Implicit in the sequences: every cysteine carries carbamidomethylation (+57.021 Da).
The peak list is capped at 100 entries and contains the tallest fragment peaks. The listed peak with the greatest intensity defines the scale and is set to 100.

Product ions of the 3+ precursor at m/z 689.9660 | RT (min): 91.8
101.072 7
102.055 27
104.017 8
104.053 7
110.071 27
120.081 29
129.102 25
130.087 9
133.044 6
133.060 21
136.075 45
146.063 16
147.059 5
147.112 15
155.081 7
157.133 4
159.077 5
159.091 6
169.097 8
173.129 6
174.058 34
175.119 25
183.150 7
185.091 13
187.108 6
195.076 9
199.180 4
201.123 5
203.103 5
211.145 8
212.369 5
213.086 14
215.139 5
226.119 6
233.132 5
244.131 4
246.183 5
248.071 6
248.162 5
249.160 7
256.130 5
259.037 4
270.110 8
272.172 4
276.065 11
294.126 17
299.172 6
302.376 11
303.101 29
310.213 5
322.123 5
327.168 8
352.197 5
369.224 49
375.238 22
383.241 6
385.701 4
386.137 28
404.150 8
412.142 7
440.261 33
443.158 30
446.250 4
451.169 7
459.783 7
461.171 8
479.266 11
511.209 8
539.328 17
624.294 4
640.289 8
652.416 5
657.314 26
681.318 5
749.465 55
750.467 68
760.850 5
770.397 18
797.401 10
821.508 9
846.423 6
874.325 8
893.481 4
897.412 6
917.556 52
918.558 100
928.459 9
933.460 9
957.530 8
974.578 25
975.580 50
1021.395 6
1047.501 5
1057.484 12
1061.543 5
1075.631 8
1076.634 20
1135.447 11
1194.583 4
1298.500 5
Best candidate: DCTTAHGMFNYICNHVK
Probability correct: 99%
PTMs: only the fixed ones
Elemental formula: C87H130N26O27S3
Matched intensity: 22%
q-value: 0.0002
Neutral mass: 2066.876 Da
Order not shown by the fragments: D1-C2, T4-M8, C13-N14
Peak assignments: y1+ at 147.11, y2+ at 246.18, y3+ at 383.24, y5+ at 657.31, y6+ at 770.40, y6++ at 385.70, y7+ at 933.46, y8+ at 1047.50, y9+ at 1194.58, y14++ at 846.42, b2+ at 276.07, b8+ at 874.33, b9+ at 1021.40, b9++ at 511.21, b10+ at 1135.45, b11+ at 1298.50, y1-H2O+ at 129.10, y1-NH3+ at 130.09, y5-NH3+ at 640.29, a2+ at 248.07, imm. M at 104.05, imm. H at 110.07, imm. F at 120.08, imm. C(cam) at 133.04, imm. Y at 136.08

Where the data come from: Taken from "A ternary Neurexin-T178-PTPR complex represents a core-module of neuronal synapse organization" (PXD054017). The study covers Mus musculus and Rattus norvegicus. Recorded for this sample: material: brain membrane fraction; treatment: none (input membranes); method: Q Exactive HF-X, HCD top25. The peptides come from proteins digested with trypsin. For these spectra the fragmentation method was HCD.